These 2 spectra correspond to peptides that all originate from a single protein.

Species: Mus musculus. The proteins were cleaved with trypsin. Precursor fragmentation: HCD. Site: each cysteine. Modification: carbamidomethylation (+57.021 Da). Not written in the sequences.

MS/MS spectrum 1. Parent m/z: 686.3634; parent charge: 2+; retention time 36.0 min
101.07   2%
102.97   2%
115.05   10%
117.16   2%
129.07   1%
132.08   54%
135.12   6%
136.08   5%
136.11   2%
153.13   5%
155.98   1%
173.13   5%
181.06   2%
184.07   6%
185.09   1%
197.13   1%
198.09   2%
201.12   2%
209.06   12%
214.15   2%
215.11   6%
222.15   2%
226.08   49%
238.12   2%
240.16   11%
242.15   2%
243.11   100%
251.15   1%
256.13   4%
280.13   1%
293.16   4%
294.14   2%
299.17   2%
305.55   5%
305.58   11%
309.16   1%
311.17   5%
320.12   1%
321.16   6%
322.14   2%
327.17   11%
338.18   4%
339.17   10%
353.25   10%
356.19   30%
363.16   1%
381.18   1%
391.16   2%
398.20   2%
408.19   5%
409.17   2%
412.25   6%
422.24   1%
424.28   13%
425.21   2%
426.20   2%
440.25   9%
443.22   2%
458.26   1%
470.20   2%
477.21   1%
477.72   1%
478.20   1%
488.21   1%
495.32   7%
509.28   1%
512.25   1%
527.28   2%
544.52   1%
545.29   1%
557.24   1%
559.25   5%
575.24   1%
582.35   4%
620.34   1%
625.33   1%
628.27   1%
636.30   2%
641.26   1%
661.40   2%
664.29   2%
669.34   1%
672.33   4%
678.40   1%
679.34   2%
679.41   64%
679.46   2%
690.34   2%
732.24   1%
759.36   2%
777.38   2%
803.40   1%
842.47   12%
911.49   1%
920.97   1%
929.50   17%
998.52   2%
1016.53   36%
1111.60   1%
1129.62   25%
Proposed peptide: NQLSSYPSAALSK[Label:13C(6)] - very strong
Assigned peaks: 101.07 = imm(Q); 135.12 = y1-H2O; 136.08 = imm(Y); 136.11 = y1-NH3; 153.13 = y1; 173.13 = LS-CO internal; 185.09 = PS internal; 201.12 = LS internal; 214.15 = QL-CO internal; 215.11 = a2; 222.15 = y2-H2O; 226.08 = b2-NH3; 238.12 = PSA-H2O internal; 240.16 = y2; 242.15 = QL internal; 243.11 = b2; 256.13 = PSA internal; 327.17 = PSAA internal; 338.18 = b3-H2O; 339.17 = b3-NH3; 353.25 = y3; 356.19 = b3; 424.28 = y4; 425.21 = b4-H2O; 426.20 = b4-NH3; 440.25 = PSAAL internal; 443.22 = b4; 495.32 = y5; 512.25 = b5-H2O; 527.28 = PSAALS internal; 582.35 = y6; 620.34 = y12-H2O++; 661.40 = y7-H2O; 679.41 = y7; 842.47 = y8; 911.49 = y9-H2O; 929.50 = y9; 998.52 = y10-H2O; 1016.53 = y10; 1111.60 = y11-H2O; 1129.62 = y11

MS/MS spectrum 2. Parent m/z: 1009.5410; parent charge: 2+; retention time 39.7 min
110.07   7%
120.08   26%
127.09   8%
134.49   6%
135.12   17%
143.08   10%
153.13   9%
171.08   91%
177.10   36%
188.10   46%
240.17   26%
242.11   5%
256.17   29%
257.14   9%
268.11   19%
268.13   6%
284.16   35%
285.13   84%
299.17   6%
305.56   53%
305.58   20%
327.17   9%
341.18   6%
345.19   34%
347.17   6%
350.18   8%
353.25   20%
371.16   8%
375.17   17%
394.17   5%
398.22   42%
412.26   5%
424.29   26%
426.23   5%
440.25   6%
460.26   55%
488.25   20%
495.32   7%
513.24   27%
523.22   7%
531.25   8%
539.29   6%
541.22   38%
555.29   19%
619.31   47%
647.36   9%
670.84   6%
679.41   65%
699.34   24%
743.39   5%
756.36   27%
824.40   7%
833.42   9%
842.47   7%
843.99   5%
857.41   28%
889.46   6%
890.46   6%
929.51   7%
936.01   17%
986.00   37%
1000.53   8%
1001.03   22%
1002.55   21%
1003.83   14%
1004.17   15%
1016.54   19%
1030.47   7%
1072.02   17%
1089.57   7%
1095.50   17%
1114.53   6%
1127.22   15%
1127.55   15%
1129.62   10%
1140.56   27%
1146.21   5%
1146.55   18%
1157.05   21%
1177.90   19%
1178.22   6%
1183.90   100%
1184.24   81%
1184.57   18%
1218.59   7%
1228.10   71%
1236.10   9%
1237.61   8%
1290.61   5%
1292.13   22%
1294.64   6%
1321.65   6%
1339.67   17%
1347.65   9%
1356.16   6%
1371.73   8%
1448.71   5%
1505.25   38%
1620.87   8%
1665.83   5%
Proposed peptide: FHLDK[Label:13C(6)]NQLSSYPSAALSK[Label:13C(6)] - very strong
Assigned peaks: 110.07 = imm(H); 120.08 = imm(F); 135.12 = y1-H2O; 153.13 = y1; 240.17 = y2; 256.17 = AAL internal; 257.14 = a2; 285.13 = b2; 327.17 = PSAA internal; 353.25 = y3; 398.22 = b3; 424.29 = y4; 440.25 = PSAAL internal; 495.32 = y5; 513.24 = b4; 647.36 = b5; 679.41 = y7; 743.39 = b6-H2O; 833.42 = b15++; 842.47 = y8; 889.46 = b7; 890.46 = b7 isotope; 929.51 = y9; 936.01 = y17++; 1000.53 = prec-H2O++; 1001.03 = prec-NH3++; 1002.55 = b8; 1016.54 = y10; 1089.57 = b9; 1129.62 = y11; 1321.65 = b11-H2O; 1339.67 = b11; 1371.73 = y13; 1620.87 = y15; 1665.83 = b15

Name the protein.
Chondroadherin (Chad, O55226).

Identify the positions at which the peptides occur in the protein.
FHLDKNQLSSYPSAALSK (199-216), NQLSSYPSAALSK (204-216).

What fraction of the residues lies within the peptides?
Coverage 5% (18/358 residues).